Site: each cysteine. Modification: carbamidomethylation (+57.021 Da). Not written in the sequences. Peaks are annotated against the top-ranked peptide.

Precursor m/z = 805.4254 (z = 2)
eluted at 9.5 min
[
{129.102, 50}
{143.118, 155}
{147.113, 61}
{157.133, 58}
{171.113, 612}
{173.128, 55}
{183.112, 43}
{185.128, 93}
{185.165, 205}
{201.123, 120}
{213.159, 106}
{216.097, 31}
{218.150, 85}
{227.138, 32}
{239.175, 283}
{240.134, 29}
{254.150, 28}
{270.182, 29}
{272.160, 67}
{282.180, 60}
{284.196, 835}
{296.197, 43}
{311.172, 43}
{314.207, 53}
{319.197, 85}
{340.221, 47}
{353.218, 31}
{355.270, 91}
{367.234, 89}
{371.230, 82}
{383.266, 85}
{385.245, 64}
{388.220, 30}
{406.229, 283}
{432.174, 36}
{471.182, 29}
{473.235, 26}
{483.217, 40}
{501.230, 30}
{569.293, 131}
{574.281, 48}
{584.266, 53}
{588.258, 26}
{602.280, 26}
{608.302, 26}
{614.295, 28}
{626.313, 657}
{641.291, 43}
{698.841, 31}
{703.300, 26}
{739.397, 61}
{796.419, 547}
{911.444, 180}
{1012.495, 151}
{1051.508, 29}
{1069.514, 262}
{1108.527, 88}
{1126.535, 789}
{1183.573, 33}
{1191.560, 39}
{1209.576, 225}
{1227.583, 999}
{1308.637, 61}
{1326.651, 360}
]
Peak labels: 147.113 -> y1+ +K | 218.150 -> y2+ +A | 319.197 -> y3+ +T | 406.229 -> y4+ +S | 569.293 -> y5+ +Y | 626.313 -> y6+ +G | 739.397 -> y7+ +I | 796.419 -> y8+ +G | 911.444 -> y9+ +D | 1012.495 -> y10+ +T | 1069.514 -> y11+ +G | 1126.535 -> y12+ +G | 1227.583 -> y13+ +T | 614.295 -> y13++ | 1326.651 -> y14+ +V | 171.113 -> b2+ +VA | 284.196 -> b3+ +I | 383.266 -> b4+ +V | 129.102 -> y1-H2O+ | 201.123 -> y2-NH3+ | 388.220 -> y4-H2O+ | 608.302 -> y6-H2O+ | 1051.508 -> y11-H2O+ | 1108.527 -> y12-H2O+ | 1209.576 -> y13-H2O+ | 1308.637 -> y14-H2O+ | 143.118 -> a2+ | 355.270 -> a4+ | 157.133 -> int. AI-CO | 185.128 -> int. AI | 185.165 -> int. IV-CO | 213.159 -> int. IV | 216.097 -> int. TGG | 296.197 -> int. IVT-H2O | 314.207 -> int. IVT | 371.230 -> int. IVTG | 385.245 -> int. AIVT
Proposed sequence: VAIVTGGTDGIGYSTAK - 99%
PTMs: none; Elemental formula: C70H116N18O25; Theoretical neutral mass: 1608.8359 Da; Mass error: +0.2 ppm; Matched intensity: 86%; Cleavages seen: 15 of 16; Observed mass: 1608.836 Da

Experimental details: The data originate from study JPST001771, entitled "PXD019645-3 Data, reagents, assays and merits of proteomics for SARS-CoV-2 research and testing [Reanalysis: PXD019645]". The sample: material: cells. The proteins underwent trypsin digestion. Analysis was carried out on Orbitrap Fusion Lumos.